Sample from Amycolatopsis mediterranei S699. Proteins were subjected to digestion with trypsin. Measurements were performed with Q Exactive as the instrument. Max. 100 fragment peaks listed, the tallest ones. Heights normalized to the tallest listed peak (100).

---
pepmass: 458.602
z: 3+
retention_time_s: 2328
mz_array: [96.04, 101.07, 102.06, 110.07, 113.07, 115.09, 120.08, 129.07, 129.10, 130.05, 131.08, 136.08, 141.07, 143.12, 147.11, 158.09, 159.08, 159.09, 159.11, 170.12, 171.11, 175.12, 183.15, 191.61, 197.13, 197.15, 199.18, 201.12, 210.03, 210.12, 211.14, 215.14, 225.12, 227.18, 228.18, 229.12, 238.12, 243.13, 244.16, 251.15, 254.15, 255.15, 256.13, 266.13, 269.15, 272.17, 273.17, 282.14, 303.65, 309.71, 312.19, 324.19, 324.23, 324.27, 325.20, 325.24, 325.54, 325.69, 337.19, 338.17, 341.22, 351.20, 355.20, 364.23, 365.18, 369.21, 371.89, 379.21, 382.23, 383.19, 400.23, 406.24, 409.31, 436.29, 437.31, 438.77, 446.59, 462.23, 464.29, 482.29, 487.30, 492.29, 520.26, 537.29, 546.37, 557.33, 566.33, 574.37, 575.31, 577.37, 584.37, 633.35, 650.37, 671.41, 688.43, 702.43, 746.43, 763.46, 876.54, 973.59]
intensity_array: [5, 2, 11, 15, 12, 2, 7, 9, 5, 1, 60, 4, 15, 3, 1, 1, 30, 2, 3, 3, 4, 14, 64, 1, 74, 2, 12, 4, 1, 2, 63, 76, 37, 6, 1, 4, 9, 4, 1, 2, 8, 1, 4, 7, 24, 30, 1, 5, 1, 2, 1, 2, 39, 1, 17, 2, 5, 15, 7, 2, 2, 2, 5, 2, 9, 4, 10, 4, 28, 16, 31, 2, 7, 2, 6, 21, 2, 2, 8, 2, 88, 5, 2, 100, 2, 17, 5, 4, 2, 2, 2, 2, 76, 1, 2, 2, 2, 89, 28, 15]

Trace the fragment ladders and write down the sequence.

The uncharged mass of the precursor at m/z 458.602 (3+) is 1372.784 Da.

y series (read from the C-terminus; start 19.018, water plus a proton):
y1 175.12: +156.10 = R
y2 272.17: +97.05 = P
y3 400.23: +128.06 = Q
y4 537.29: +137.06 = H
y5 650.37: +113.08 = L/I
y6 763.46: +113.09 = L/I
y7 876.54: +113.08 = L/I
y8 973.59: +97.05 = P
From the final y ion to the whole peptide (MH+): 400.20 = a stretch that the mass alone does not identify

Sequence with mass gaps: {400.20}PLLLHQPR. Read L as L or I.

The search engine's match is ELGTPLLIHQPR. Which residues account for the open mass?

ELGT weighs 400.196, for the gap of 400.20.
Peptide mass: 1372.783 Da (calculated).

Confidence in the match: very high
Assigned peaks:
imm(Q)	101.07
a1	102.06
imm(H)	110.07
internal-GT-CO	131.08
internal-GT-H2O	141.07
internal-LG-CO	143.12
y1-NH3	158.09
internal-GT	159.08
internal-LG	171.11
y1	175.12
internal-PL-CO	183.15
internal-LL-CO	199.18
internal-PL	211.14
a2	215.14
b2-H2O	225.12
internal-LL	227.18
internal-GTP-H2O	238.12
b2	243.13
internal-IH	251.15
y2-NH3	255.15
internal-GTP	256.13
internal-HQ	266.13
y4++	269.15
y2	272.17
b3-H2O	282.14
internal-TPL	312.19
internal-PLL	324.23
y5++	325.69
internal-LIH	364.23
internal-LGTP	369.21
internal-IHQ	379.21
y6++	382.23
b4-H2O	383.19
y3	400.23
internal-PLLI	437.31
y7++	438.77
y8++	487.30
internal-LIHQ	492.29
y4-NH3	520.26
y4	537.29
y10-H2O++	557.33
y10++	566.33
internal-PLLIH	574.37
y5-NH3	633.35
y5	650.37
internal-PLLIHQ	702.43
y6-NH3	746.43
y6	763.46
y7	876.54
y8	973.59